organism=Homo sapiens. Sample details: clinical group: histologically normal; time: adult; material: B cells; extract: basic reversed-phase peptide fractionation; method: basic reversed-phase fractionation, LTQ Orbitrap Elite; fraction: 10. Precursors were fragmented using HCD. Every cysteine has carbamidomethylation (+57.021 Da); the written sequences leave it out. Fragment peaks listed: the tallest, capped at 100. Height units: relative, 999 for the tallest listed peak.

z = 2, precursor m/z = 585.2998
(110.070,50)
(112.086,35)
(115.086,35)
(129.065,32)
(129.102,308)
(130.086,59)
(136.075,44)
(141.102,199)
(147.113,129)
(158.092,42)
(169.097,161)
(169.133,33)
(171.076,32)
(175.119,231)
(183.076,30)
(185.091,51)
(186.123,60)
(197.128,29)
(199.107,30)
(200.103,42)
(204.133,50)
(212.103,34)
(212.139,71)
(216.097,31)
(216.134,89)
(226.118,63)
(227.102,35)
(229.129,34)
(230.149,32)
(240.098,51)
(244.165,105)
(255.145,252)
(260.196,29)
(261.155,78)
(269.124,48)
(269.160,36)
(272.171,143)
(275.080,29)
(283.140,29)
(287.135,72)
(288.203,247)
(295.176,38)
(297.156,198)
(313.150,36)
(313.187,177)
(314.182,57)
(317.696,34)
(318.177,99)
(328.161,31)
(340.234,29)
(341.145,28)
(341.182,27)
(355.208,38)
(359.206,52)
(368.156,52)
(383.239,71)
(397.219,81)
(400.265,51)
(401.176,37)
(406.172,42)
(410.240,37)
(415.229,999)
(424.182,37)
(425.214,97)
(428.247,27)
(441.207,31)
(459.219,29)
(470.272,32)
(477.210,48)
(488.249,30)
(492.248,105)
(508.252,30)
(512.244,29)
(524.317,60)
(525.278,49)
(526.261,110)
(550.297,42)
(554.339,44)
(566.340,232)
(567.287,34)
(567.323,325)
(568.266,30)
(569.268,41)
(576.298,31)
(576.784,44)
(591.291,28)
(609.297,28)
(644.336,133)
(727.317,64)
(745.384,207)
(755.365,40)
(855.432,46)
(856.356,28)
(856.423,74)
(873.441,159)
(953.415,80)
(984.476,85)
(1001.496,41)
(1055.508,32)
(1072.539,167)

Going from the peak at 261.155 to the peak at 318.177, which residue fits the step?
Observed 57.022, residue mass 57.021, matched to glycine (G).

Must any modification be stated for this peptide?
Nope.

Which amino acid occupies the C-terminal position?
Lysine, written K.

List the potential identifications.
PAQQTTQPGGGK
Probability: 99%
Competing matches: -

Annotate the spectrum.
- y(1)-H2O, 129.102
- y(1)-NH3, 130.086
- a(2), 141.102
- y(1), 147.113
- b(2), 169.097
- y(2)-H2O, 186.123
- int AQ, 200.103
- y(2), 204.133
- int PGG, 212.103
- int QP, 226.118
- y(3), 261.155
- int PGGG, 269.124
- a(3), 269.160
- int QPG, 283.140
- b(3), 297.156
- y(4), 318.177
- int AQQ, 328.161
- a(4), 397.219
- y(5), 415.229
- b(4), 425.214
- int QQTT, 459.219
- y(10)-H2O²⁺, 492.248
- b(5)-H2O, 508.252
- b(5), 526.261
- precursor-H2O²⁺, 576.298
- precursor-NH3²⁺, 576.784
- b(6)-H2O, 609.297
- y(7), 644.336
- y(8), 745.384
- b(7), 755.365
- y(9)-H2O, 855.432
- y(9)-NH3, 856.423
- y(9), 873.441
- y(10)-NH3, 984.476
- y(10), 1001.496
- y(11)-NH3, 1055.508
- y(11), 1072.539

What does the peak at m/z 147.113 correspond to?
The m/z 147.113 peak is y(1), meaning the last residue (K), charge 1+.

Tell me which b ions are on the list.
b2, b3, b4, b5 and b7.